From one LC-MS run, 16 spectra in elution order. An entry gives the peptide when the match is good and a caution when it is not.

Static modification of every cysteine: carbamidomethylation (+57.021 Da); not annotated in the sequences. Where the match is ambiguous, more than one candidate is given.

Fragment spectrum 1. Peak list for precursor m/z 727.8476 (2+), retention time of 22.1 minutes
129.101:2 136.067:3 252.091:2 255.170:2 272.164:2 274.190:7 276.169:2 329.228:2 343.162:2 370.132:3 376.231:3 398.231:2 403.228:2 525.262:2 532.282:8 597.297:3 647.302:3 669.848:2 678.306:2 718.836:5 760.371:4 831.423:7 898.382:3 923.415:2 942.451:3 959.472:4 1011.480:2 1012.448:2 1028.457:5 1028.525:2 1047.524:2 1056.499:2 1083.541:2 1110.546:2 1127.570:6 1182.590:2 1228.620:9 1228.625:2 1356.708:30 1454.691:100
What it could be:
#1 KTVS(+79.97)QALDEEVR - good, 90%
#2 KT(+79.97)VSQALDEEVR - speculative, 5%
Mods: phosphorylation on S4
Molecular formula: C57H100N17O25P
Calculated mass: 1453.6814 Da
Matched intensity: 65%
Backbone bonds with an ion: 7 of 11
Measured neutral mass: 1453.681 Da
Annotated peaks under the best match: y2 (274.190), y3 (403.228), y4 (532.282), y5 (647.302), precursor-H2O++ (718.836), y6 (760.371), y7 (831.423), b8 (923.415), y8-NH3 (942.451), y8 (959.472), b10-H3PO4 (1083.541), y10-H3PO4 (1127.570), b11-H3PO4 (1182.590), y11-H3PO4 (1228.620), precursor (1454.691)

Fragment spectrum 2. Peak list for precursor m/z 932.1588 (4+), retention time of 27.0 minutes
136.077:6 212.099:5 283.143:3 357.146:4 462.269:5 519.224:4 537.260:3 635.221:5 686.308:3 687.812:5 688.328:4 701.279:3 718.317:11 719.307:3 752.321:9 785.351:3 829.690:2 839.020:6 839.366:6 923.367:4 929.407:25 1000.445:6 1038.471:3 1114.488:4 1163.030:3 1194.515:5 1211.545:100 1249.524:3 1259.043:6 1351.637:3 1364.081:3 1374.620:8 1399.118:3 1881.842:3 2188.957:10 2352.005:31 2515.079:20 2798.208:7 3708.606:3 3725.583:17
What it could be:
#1 TAAHSS(+79.97)PPRGPSYNPSTGGTANYYPNAPNPYTSNH - tentative, 60%
#2 TAAHS(+79.97)SPPRGPSYNPSTGGTANYYPNAPNPYTSNH - speculative, 15%
#3 T(+79.97)AAHSSPPRGPSYNPSTGGTANYYPNAPNPYTSNH - speculative, 10%
Measured neutral mass: 3724.606 Da
Annotated peaks under the best match: imm Y (136.077), internal PNA (283.143), y3 (357.146), b6 (635.221), b13-H2O++ (686.308), y12++ (687.812), y6-NH3 (701.279), y6 (718.317), b14++ (752.321), b24+++ (839.020), y8 (929.407), y9 (1000.445), y10 (1114.488), y11-NH3 (1194.515), y11 (1211.545), b24-NH3++ (1249.524), y12 (1374.620), b27++ (1399.118), b22 (2188.957), b23 (2352.005), b24 (2515.079)

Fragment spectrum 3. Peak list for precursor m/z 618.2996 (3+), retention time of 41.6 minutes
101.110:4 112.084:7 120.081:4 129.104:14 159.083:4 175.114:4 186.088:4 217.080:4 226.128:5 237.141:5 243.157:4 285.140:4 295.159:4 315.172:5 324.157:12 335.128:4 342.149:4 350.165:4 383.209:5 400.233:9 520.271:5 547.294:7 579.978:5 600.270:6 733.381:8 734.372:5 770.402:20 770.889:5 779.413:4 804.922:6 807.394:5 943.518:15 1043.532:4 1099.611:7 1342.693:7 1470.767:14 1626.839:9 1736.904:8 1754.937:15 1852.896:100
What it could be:
#1 KSS(+79.97)GAGADRPLWFPGAR - tentative, 60%
#2 KS(+79.97)SGAGADRPLWFPGAR - speculative, 35%
Measured neutral mass: 1851.877 Da
Annotated peaks under the best match: imm F (120.081), internal GAG (186.088), y4-NH3 (383.209), y4 (400.233), y5 (547.294), y6 (733.381), y15-H3PO4++ (770.402), y8 (943.518), y9 (1099.611), y12 (1342.693), y14 (1470.767), y16-H3PO4 (1626.839), precursor (1852.896)

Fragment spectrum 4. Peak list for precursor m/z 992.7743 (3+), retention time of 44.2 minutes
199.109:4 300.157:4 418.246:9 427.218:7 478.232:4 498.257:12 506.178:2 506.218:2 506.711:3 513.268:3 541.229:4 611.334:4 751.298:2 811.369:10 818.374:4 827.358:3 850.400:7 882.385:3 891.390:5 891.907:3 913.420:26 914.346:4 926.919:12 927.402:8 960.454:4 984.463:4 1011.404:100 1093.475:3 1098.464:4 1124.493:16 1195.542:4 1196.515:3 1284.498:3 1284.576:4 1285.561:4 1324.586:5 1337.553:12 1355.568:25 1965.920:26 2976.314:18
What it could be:
#1 VYNTSADVTM(+15.99)DAAPTVEAIPSTDAS(+79.97)PEK - good, 85%
Mods: oxidation on M10 and phosphorylation on S25
Molecular formula: C122H195N30O52PS
Calculated mass: 2975.2995 Da
Matched intensity: 77%
Backbone bonds with an ion: 9 of 27
Measured neutral mass: 2975.301 Da
Annotated peaks: internal PT (199.109), internal VEA (300.157), internal PTVE (427.218), b4 (478.232), internal PTVEA (498.257), y5-H3PO4 (513.268), y15++ (811.369), b8 (850.400), y9-H3PO4 (913.420), y8 (914.346), y9 (1011.404), b10 (1098.464), y10 (1124.493), y11 (1195.542), y12 (1324.586), b13-H2O (1337.553), b13 (1355.568), b19 (1965.920), precursor (2976.314)

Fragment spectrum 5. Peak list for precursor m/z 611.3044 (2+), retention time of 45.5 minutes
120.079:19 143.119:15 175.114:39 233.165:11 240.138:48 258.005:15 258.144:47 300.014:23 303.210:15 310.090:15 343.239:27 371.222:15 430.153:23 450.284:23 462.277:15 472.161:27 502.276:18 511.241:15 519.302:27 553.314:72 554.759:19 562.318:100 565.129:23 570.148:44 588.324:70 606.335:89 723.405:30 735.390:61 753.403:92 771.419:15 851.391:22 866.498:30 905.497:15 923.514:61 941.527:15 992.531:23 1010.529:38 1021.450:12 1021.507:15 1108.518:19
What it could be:
#1 LSGLFSS(+79.97)FKR - good, 95%
Mods: phosphorylation on S7
Molecular formula: C53H85N14O17P
Calculated mass: 1220.5955 Da
Matched intensity: 53%
Backbone bonds with an ion: 6 of 9
Measured neutral mass: 1220.594 Da
Annotated peaks: imm F (120.079), b3-H2O (240.138), b3 (258.144), y2 (303.210), b4 (371.222), y3 (450.284), y8++ (511.241), y4-H3PO4 (519.302), y9++ (554.759), precursor-H3PO4++ (562.318), y5-H3PO4 (606.335), y6-H3PO4 (753.403), y6 (851.391), y7-H3PO4 (866.498), y8-H3PO4 (923.514), y9-H3PO4 (1010.529), y8 (1021.507), y9 (1108.518)

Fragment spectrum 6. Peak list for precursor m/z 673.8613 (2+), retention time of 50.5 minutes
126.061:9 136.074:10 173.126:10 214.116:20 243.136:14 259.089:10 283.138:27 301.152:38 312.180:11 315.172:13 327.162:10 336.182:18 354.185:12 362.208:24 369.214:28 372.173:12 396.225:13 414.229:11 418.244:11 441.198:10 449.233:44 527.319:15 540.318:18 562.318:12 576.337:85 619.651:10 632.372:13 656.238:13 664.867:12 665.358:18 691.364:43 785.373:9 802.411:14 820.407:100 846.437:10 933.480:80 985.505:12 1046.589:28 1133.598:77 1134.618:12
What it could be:
#1 VNSLIEEISTNK - firm, 99%
Mods: none
Molecular formula: C57H99N15O22
Calculated mass: 1345.7089 Da
Matched intensity: 63%
Backbone bonds with an ion: 8 of 11
Measured neutral mass: 1345.708 Da
Annotated peaks: b2 (214.116), b3-H2O (283.138), b3 (301.152), y3 (362.208), internal IEE (372.173), b4-H2O (396.225), b4 (414.229), y4 (449.233), b5 (527.319), y5 (562.318), precursor-H2O++ (664.867), precursor-NH3++ (665.358), y6 (691.364), y7 (820.407), y8 (933.480), b9 (985.505), y9 (1046.589), y10 (1133.598)

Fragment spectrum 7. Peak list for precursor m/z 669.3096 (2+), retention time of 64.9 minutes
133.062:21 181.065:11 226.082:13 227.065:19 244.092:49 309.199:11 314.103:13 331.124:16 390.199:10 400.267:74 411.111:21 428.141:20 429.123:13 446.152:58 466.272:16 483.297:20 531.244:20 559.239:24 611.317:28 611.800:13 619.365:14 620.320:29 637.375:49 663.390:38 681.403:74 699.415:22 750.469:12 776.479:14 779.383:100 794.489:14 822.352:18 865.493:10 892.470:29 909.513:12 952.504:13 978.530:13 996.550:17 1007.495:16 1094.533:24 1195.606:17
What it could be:
#1 DQSDIPTT(+79.97)PKR - good, 95%
Mods: phosphorylation on T8
Molecular formula: C52H89N16O23P
Calculated mass: 1336.6024 Da
Matched intensity: 67%
Backbone bonds with an ion: 6 of 10
Measured neutral mass: 1336.605 Da
Annotated peaks: b2-H2O (226.082), b2-NH3 (227.065), b2 (244.092), b3-NH3 (314.103), b3 (331.124), y6++ (390.199), y3 (400.267), b4-H2O (428.141), b4-NH3 (429.123), b4 (446.152), y4-H3PO4 (483.297), a5 (531.244), b5 (559.239), y10++ (611.800), precursor-H3PO4++ (620.320), y6-H3PO4 (681.403), y6 (779.383), y7-H3PO4 (794.489), y7 (892.470), y8-H3PO4 (909.513), y9-H3PO4 (996.550), y8 (1007.495), y9 (1094.533)

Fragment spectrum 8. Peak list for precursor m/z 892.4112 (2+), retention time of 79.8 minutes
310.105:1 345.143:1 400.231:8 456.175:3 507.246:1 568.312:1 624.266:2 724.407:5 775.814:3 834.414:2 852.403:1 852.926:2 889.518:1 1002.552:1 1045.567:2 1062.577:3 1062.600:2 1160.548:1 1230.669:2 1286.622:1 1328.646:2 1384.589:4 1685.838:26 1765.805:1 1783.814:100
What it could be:
#1 (-17.03)-QSEQPAPTAS(+79.97)PARPGAR - fair, 75%
#2 (-17.03)-QSEQPAPT(+79.97)ASPARPGAR - speculative, 15%
Measured neutral mass: 1782.808 Da
Annotated peaks under the best match: b3-H2O (310.105), y4 (400.231), b4 (456.175), b6 (624.266), y7 (724.407), y11-H3PO4 (1062.577), y11 (1160.548), y13-H3PO4 (1230.669), b13-H3PO4 (1286.622), y13 (1328.646), b13 (1384.589), precursor (1783.814)

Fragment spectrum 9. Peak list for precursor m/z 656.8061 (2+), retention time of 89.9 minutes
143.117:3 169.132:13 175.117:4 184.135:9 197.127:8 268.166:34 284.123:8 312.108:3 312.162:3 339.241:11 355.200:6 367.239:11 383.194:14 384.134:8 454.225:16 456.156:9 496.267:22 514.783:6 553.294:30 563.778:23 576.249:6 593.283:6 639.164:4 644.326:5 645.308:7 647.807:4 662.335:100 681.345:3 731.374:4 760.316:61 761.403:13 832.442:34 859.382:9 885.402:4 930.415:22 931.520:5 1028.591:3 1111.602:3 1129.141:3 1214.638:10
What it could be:
#1 ADPVAVPS(+79.97)PSHR - firm, 98%
Mods: phosphorylation on S8
Molecular formula: C53H86N17O20P
Calculated mass: 1311.5973 Da
Matched intensity: 80%
Backbone bonds with an ion: 7 of 11
Measured neutral mass: 1311.598 Da
Annotated peaks: internal PV-CO (169.132), y1 (175.117), internal PV (197.127), internal PVA (268.166), b3 (284.123), a4 (355.200), b4 (383.194), b5 (454.225), y4 (496.267), y10-H3PO4++ (514.783), b6 (553.294), y10++ (563.778), precursor-H2O++ (647.807), y6-H3PO4 (662.335), y6 (760.316), y7-H3PO4 (761.403), y8-H3PO4 (832.442), y7 (859.382), y8 (930.415), y9-H3PO4 (931.520)

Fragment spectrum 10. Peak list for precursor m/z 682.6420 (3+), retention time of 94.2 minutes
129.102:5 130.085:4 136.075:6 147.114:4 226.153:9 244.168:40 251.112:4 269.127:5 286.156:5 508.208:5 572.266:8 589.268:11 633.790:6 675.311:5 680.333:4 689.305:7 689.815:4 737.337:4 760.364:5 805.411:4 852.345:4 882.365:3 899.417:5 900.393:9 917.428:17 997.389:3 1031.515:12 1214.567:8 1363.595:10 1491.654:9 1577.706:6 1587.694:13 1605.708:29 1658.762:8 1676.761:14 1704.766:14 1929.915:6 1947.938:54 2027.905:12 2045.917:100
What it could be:
#1 ERYAS(+79.97)GRDPEAYNNVPK - firm, 99%
Mods: phosphorylation on S5
Molecular formula: C84H129N26O32P
Calculated mass: 2044.9004 Da
Matched intensity: 64%
Backbone bonds with an ion: 7 of 16
Measured neutral mass: 2044.904 Da
Annotated peaks: y1-H2O (129.102), y1-NH3 (130.085), imm Y (136.075), y1 (147.114), y2 (244.168), b2-NH3 (269.127), b2 (286.156), b8++ (508.208), b10-H3PO4++ (572.266), b5-H3PO4 (589.268), y12++ (680.333), b12-H3PO4++ (689.305), y7 (805.411), b14++ (852.345), b7-H2O (882.365), b8-H3PO4 (917.428), b8-H2O (997.389), y9 (1031.515), b11-H3PO4 (1214.567), b13-H3PO4 (1491.654), b14-H3PO4 (1605.708), b15-H3PO4 (1704.766), precursor (2045.917)

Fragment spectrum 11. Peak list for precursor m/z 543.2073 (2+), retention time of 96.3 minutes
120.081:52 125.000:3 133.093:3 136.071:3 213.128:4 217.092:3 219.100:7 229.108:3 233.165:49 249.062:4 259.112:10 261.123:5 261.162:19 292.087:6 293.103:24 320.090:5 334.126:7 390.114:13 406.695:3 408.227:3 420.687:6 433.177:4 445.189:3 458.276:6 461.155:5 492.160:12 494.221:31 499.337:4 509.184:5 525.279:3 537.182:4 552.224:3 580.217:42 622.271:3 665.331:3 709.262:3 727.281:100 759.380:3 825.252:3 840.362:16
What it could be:
#1 FLGM(+15.99)EVY(+79.97)M - fair, 80%
Measured neutral mass: 1084.400 Da
Annotated peaks: imm F (120.081), a2 (233.165), b2 (261.162), internal GM(+15.99)EV (433.177), y3 (492.160), precursor-H3PO4++ (494.221), y6 (825.252)

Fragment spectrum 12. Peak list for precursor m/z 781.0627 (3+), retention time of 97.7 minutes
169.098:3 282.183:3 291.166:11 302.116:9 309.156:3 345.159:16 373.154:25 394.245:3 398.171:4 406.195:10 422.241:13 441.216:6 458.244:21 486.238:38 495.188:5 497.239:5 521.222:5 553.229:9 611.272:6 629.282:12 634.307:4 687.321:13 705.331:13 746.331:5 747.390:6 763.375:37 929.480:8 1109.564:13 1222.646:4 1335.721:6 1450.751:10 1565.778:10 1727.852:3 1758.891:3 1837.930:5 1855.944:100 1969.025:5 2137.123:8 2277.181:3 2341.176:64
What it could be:
#1 M(+15.99)GPAIPGGGEVVERLDILDDGSK - good, 90%
Mods: oxidation on M1
Molecular formula: C99H165N27O36S
Calculated mass: 2340.1631 Da
Matched intensity: 68%
Backbone bonds with an ion: 10 of 22
Measured neutral mass: 2340.166 Da
Annotated peaks: internal PA (169.098), internal PAI (282.183), y3 (291.166), b3 (302.116), b4-CH4SO (309.156), a4 (345.159), b4 (373.154), internal PGGGE (398.171), y4 (406.195), b5-CH4SO (422.241), a5 (458.244), b5 (486.238), internal PGGGEV (497.239), y5 (521.222), y6 (634.307), y7 (747.390), y17 (1758.891), y18-H2O (1837.930), y18 (1855.944), y19 (1969.025), y21 (2137.123), precursor (2341.176)

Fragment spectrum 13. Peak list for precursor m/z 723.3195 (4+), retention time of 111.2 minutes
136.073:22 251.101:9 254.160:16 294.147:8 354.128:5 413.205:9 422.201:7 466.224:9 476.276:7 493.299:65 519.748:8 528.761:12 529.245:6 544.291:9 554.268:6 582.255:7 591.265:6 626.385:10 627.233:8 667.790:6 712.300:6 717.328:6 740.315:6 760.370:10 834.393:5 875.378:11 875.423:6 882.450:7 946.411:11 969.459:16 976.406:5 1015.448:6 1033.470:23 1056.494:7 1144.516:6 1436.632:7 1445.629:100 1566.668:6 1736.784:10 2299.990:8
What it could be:
#1 RPRT(+79.97)PPSTT(+79.97)PTVDYQSADSEHLM(+15.99)K - tentative, 50%
#2 RPRT(+79.97)PPS(+79.97)TTPTVDYQSADSEHLM(+15.99)K - speculative, 25%
#3 RPRT(+79.97)PPST(+79.97)TPTVDYQSADSEHLM(+15.99)K - speculative, 15%
Measured neutral mass: 2889.249 Da
Annotated peaks under the best match: imm Y (136.073), b2 (254.160), y2 (294.147), internal PTVD (413.205), b4-H3PO4 (493.299), b9-H3PO4++ (528.761), y4 (544.291), b4 (591.265), b11-H2O++ (667.790), b12-H2O++ (717.328), y6 (760.370), y7 (875.378), y8 (946.411), y9-CH4SO (969.459), y9-H2O (1015.448), y9 (1033.470), b9-H3PO4 (1056.494), y10-NH3 (1144.516), precursor++ (1445.629), b13 (1566.668), y15 (1736.784), y20 (2299.990)

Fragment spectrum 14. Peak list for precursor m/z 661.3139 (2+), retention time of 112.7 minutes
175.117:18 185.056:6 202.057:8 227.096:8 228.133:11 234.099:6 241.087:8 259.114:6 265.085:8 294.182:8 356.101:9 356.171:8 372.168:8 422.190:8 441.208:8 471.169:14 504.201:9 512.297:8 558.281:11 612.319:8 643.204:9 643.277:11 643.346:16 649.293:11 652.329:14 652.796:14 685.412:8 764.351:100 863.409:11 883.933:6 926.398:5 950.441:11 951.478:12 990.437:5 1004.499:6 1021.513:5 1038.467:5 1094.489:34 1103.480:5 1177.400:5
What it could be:
#1 INGSSVPEEDFK - good, 90%
Mods: none
Molecular formula: C57H88N14O22
Calculated mass: 1320.6198 Da
Matched intensity: 49%
Backbone bonds with an ion: 5 of 11
Measured neutral mass: 1320.613 Da
Annotated peaks: b2 (228.133), y2 (294.182), b5-H2O (441.208), internal PEED (471.169), b6 (558.281), y5-H2O (649.293), precursor-NH3++ (652.796), y6 (764.351), y7 (863.409), y8 (950.441), y10 (1094.489)

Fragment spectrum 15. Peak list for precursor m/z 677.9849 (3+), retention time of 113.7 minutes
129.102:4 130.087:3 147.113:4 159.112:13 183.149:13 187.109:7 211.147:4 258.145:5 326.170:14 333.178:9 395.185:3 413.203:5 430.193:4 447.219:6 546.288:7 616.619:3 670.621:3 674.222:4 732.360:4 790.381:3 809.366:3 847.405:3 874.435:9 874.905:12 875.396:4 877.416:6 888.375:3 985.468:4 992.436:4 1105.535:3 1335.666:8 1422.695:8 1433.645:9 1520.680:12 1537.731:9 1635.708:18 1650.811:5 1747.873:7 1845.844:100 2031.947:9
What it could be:
#1 SVPLDSPPRPSS(+79.97)ADVNGEK - tentative, 50%
#2 SVPLDSPPRPS(+79.97)SADVNGEK - tentative, 45%
Measured neutral mass: 2030.933 Da
Annotated peaks under the best match: y1-H2O (129.102), y1-NH3 (130.087), y1 (147.113), a2 (159.112), b2 (187.109), y2-H2O (258.145), internal PLD (326.170), y3 (333.178), internal PLDS (413.203), y4-NH3 (430.193), y4 (447.219), y5 (546.288), y7 (732.360), y17-H3PO4++ (874.435), y16++ (874.905), y10-H3PO4 (985.468), y13-H3PO4 (1335.666), y14-H3PO4 (1422.695), y13 (1433.645), y14 (1520.680), y15-H3PO4 (1537.731), y15 (1635.708), y16-H3PO4 (1650.811), y17-H3PO4 (1747.873), y17 (1845.844), precursor (2031.947)

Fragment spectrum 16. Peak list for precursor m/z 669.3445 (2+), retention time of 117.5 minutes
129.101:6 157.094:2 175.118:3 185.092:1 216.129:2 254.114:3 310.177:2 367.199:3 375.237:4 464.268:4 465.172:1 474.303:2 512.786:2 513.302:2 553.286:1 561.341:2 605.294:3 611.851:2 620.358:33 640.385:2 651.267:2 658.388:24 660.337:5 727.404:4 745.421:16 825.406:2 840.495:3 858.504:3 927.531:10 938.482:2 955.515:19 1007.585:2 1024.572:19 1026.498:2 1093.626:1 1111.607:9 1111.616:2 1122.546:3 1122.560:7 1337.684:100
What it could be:
#1 KSPS(+79.97)ISPSVSLR - tentative, 50%
#2 KSPSIS(+79.97)PSVSLR - tentative, 45%
Measured neutral mass: 1336.674 Da
Annotated peaks under the best match: y1 (175.118), internal SP (185.092), y3 (375.237), y9-H3PO4++ (464.268), internal SPS(+79.97)I (465.172), y4 (474.303), y10-H3PO4++ (512.786), y5 (561.341), y11++ (605.294), precursor-H3PO4++ (620.358), y6-H2O (640.385), y6 (658.388), precursor-H2O++ (660.337), y7-H2O (727.404), y7 (745.421), y8-H2O (840.495), y8 (858.504), y9-H3PO4 (927.531), y10-H3PO4 (1024.572), y11-H3PO4 (1111.607), y10 (1122.560), precursor (1337.684)

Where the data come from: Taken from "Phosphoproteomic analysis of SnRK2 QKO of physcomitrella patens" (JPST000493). Phosphopeptide analysis by LC-MS/MS on a TripleTOF 5600; identification with Mascot and label-free quantification with Skyline. Peptides were produced with trypsin as the protease. Acquisition instrument: TripleTOF 5600.